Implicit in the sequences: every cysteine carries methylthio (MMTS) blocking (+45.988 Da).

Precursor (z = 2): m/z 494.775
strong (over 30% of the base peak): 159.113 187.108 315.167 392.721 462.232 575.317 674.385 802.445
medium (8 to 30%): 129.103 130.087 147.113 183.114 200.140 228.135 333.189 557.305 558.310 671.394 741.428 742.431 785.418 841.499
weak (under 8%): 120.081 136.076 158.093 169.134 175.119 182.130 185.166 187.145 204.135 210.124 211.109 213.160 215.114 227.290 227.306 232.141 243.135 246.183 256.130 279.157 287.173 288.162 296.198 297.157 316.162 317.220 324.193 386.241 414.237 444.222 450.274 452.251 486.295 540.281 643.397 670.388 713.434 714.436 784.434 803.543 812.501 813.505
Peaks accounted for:
175.119 y1 +R
232.141 y2 +G
333.189 y3 +T
462.232 y4 +E
575.317 y5 +I
288.162 y5²⁺
674.385 y6 +V
802.445 y7 +Q
187.108 b2 +SV
315.167 b3 +Q
414.237 b4 +V
158.093 y1-NH3
215.114 y2-NH3
316.162 y3-NH3
444.222 y4-H2O
557.305 y5-H2O
279.157 y5-H2O²⁺
784.434 y7-H2O
785.418 y7-NH3
392.721 y7-H2O²⁺
297.157 b3-H2O
159.113 a2
287.173 a3
386.241 a4
185.166 internal-VI-CO
200.140 internal-VQ-CO
213.160 internal-VI
228.135 internal-VQ
243.135 internal-IE
ID: SVQVIETGR
Confidence in the match: 0.99
Not ruled out: n/a
Modifications: none
Cleavages seen: 7 of 8
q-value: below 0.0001

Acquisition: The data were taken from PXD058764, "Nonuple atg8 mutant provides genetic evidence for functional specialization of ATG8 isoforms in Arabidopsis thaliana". Organism(s): Arabidopsis thaliana. The sample: strain: Col-0; material: seedlings, 7-day-old; extract: streptavidin pull-down of biotinylated proteins, on-bead trypsin digest. Protease: trypsin. Fragmentation was carried out by HCD, with Orbitrap Exploris 480 as the instrument.